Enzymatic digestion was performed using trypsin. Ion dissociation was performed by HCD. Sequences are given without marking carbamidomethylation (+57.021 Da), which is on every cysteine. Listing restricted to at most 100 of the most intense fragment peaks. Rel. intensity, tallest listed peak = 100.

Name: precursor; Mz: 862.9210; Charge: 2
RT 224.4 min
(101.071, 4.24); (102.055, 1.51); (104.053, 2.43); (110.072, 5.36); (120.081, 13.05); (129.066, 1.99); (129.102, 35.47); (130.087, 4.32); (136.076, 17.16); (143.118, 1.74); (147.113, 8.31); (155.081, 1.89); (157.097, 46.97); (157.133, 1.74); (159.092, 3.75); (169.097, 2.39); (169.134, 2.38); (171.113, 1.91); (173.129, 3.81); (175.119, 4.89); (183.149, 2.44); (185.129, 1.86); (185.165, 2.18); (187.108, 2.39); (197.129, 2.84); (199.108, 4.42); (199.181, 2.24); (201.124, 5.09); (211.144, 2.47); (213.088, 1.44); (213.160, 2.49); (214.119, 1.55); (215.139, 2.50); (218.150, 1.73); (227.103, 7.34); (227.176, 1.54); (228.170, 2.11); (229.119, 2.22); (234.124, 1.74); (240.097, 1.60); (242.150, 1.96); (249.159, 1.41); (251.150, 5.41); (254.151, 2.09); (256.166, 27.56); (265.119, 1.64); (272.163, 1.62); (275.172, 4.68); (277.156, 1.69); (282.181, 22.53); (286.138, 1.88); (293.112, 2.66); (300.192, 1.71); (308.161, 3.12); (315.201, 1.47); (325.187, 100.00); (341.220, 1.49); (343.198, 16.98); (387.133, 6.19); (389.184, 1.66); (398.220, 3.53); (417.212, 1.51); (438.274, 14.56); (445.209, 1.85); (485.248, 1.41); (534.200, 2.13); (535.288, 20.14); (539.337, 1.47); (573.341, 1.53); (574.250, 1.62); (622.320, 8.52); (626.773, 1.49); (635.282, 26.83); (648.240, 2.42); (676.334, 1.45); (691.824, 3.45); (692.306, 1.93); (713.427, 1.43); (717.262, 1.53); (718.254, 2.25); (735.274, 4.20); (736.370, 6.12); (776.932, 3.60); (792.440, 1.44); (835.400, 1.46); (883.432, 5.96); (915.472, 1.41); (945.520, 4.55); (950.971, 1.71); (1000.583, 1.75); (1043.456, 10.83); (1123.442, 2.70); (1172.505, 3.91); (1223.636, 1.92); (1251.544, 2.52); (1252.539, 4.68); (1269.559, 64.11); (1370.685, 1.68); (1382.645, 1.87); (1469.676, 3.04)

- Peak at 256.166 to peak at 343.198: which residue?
  A residue mass of 87.032, that of serine (S), matches the observed gap of 87.032.

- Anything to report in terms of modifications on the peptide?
  Yes. The peptide carries the following: carbamylation on the N-terminus.

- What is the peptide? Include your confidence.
  (+43.01)-IVSLPECFNSPYGAK
Match probability: 99%

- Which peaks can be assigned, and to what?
  101.071 is GA-CO internal | 102.055 is imm(E) | 120.081 is imm(F) | 129.066 is GA internal | 129.102 is a1 | 130.087 is y1-NH3 | 136.076 is imm(Y) | 147.113 is y1 | 157.097 is b1 | 169.097 is VS-H2O internal | 183.149 is LP-CO internal | 187.108 is VS internal | 199.108 is PE-CO internal | 201.124 is y2-NH3 | 211.144 is LP internal | 218.150 is y2 | 227.103 is PE internal | 228.170 is a2 | 256.166 is b2 | 275.172 is y3 | 282.181 is VSL-H2O internal | 300.192 is VSL internal | 315.201 is a3 | 325.187 is b3-H2O | 343.198 is b3 | 387.133 is PEC internal | 389.184 is PYGA internal | 438.274 is b4-H2O | 534.200 is PECF internal | 535.288 is y5 | 622.320 is y6 | 626.773 is y11-NH3++ | 635.282 is y11++ | 691.824 is y12++ | 735.274 is PECFNS internal | 736.370 is y7 | 883.432 is y8 | 1043.456 is y9 | 1172.505 is y10 | 1251.544 is y11-H2O | 1252.539 is y11-NH3 | 1269.559 is y11 | 1382.645 is y12 | 1469.676 is y13

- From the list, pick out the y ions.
  y1, y2, y3, y5, y6, y7, y8, y9, y10, y11, y12 and y13.

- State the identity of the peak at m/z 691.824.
  m/z 691.824 is assigned as y12++, that is, the last 12 residues (LPECFNSPYGAK), charge 2+.

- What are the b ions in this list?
  b1, b2 and b3.

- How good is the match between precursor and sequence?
  Against the calculated m/z of 862.9193, the error is +2.0 ppm.